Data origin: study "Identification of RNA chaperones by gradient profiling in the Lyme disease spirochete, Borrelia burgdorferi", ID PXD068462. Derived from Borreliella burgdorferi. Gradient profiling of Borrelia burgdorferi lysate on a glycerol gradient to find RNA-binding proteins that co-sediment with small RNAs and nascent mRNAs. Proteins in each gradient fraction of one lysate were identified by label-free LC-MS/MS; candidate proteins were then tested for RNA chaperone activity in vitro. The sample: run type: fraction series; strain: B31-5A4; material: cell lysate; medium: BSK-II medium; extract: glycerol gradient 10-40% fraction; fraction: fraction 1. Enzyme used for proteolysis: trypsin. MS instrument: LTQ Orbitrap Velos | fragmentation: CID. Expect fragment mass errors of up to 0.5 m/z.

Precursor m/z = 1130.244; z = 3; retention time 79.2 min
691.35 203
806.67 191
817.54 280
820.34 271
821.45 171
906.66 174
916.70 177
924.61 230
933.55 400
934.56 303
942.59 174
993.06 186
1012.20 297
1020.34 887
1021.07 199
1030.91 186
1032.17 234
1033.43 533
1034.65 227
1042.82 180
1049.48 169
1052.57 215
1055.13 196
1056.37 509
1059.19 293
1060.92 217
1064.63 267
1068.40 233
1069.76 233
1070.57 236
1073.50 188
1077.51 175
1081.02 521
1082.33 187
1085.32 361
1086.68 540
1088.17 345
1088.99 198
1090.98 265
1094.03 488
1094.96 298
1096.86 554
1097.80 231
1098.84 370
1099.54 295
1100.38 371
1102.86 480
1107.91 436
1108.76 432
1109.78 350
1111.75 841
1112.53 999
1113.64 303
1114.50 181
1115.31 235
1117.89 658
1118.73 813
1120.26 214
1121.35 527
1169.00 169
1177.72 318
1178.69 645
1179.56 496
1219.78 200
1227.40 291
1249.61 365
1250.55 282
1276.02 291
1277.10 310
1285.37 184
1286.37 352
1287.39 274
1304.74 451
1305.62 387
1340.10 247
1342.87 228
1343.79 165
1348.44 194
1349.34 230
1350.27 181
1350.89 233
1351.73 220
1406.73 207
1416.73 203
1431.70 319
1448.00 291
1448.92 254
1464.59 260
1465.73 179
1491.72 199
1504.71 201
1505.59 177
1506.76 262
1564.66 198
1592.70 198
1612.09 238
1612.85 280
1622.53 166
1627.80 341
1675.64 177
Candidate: TKDLVFLTDGTITVQQYNTAGTSLEGSASEIK via the M+1 peak
Estimated confidence: 0.65
Competing matches: TKDLVFLTDGTITVQQ(+0.98)YNTAGTSLEGSASEIK - 0.05; TKDLVFLTDGTITVQ(+0.98)QYNTAGTSLEGSASEIK - 0.05
Matched peaks (first sequence): 691.35 [y7], 817.54 [b7], 820.34 [y8], 821.45 [y8 isotope], 933.55 [y9], 934.56 [y9 isotope], 942.59 [y18^2+], 1020.34 [y10], 1033.43 [b9], 1042.82 [y20^2+], 1073.50 [b10-17], 1098.84 [y21^2+], 1121.35 [y11], 1178.69 [y12], 1179.56 [y12 isotope], 1249.61 [y13], 1250.55 [y13 isotope], 1286.37 [y25^2+], 1304.74 [b12], 1305.62 [b12 isotope], 1342.87 [y26^2+], 1349.34 [b25^2+], 1464.59 [y15], 1504.71 [b14], 1505.59 [b14 isotope], 1564.66 [b30^2+], 1627.80 [y16]